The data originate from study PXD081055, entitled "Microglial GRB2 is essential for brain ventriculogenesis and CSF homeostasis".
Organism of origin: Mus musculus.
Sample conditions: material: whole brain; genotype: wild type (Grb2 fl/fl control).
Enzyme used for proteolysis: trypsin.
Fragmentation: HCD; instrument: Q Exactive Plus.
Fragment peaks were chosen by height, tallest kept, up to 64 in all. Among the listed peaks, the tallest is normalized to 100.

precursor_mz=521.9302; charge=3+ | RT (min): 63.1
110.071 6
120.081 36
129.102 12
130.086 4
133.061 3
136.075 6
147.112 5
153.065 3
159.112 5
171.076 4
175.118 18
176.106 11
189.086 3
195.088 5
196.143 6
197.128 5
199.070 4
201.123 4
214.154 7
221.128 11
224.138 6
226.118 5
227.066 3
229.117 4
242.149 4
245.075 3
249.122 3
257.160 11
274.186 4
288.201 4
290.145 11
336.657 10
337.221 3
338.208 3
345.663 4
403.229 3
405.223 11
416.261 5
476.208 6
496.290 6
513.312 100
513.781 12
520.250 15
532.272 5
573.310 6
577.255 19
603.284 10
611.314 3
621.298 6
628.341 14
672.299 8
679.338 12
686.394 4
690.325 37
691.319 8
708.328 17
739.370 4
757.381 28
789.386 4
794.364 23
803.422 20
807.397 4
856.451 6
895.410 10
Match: HGPLDTSVEDPQLR
Probability: 0.99
Modified residues: none
Precursor error: -0.1 ppm
Intensity explained: 49%
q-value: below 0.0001
Protein match: Arf-GAP with GTPase, ANK repeat and PH domain-containing protein 2 (Agap2, Q3UHD9)
Residues: 1073-1086
Organism: Mus musculus
Observed mass: 1562.769 Da
Fragment ions: 110.07 Imm-H | 171.08 int(TS-H2O) | 175.12 y1 | 189.09 int(TS) | 195.09 b2 | 201.12 int(LD-CO) | 214.15 int(QL-CO) | 226.12 int(PQ) | 227.07 int(ED-H2O) | 229.12 int(LD) | 242.15 int(QL) | 245.08 int(ED) | 257.16 y4^2 | 288.20 y2 | 345.66 b7-H2O^2 | 405.22 b4 | 416.26 y3 | 496.29 y4-NH3 | 513.31 y4 | 520.25 b5 | 603.28 b6-H2O | 611.31 y5-NH3 | 621.30 b6 | 628.34 y5 | 708.33 b7 | 739.37 y6-H2O | 757.38 y6 | 789.39 b8-H2O | 807.40 b8 | 856.45 y7
Probable co-eluting peptide: FTDFEEVR [z=2] - 249.12 b2 | 274.19 y2 | 403.23 y3 | 532.27 y4 | 679.34 y5 | 794.36 y6 | 895.41 y7